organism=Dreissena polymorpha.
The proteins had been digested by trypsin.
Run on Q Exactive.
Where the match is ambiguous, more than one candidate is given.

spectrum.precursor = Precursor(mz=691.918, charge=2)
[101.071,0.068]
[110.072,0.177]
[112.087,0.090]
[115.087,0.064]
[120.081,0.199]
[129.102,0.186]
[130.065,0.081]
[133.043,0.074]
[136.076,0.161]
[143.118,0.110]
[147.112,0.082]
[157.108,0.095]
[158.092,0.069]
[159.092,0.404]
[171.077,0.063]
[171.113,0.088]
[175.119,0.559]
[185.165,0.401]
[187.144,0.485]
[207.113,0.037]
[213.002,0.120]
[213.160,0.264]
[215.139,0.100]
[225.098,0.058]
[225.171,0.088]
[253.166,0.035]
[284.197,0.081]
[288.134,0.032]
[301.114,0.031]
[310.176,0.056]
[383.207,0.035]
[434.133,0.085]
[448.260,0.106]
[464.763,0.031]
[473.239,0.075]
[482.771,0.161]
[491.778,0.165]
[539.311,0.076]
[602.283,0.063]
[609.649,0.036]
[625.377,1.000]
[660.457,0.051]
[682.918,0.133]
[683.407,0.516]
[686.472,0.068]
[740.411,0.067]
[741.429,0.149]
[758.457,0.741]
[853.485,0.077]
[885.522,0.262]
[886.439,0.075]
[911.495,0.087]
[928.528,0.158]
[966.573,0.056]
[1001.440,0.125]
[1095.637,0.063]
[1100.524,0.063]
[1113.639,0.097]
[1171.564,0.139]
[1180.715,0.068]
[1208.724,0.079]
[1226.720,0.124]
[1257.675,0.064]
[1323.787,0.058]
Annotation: 175.119 (y_1); 625.377 (y_5); 740.411 (y_6); 853.485 (y_7); 966.573 (y_8); 1113.639 (y_9); 1226.720 (y_10); 758.457 (b_6); 448.260 (b_7++); 491.778 (b_8++); 1095.637 (b_9); 1208.724 (b_10); 157.108 (y_1-H2O); 158.092 (y_1-NH3); 253.166 (b_2-NH3); 741.429 (b_6-NH3); 482.771 (b_8-H2O++); 539.311 (b_9-H2O++); 1180.715 (a_10); 682.918 (p-H2O++); 683.407 (p-NH3++); 225.098 (int. HS); 110.072 (immonium H); 112.087 (immonium R-NH3); 120.081 (immonium F)
Best candidate: RLFIIDHSILR (99%)
Mods: none | Formula: C64H107N19O15 | Calculated mass: 1381.8194 Da | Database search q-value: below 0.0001 | Measured neutral mass: 1381.821 Da
Probably co-isolated: LVAVDNAVEYYK/2 at m/z 692.36, with 147.112 (y_1); 213.160 (b_2); 284.197 (b_3); 310.176 (y_2); 473.239 (y_3); 602.283 (y_4); 1100.524 (y_9); 1171.564 (y_10)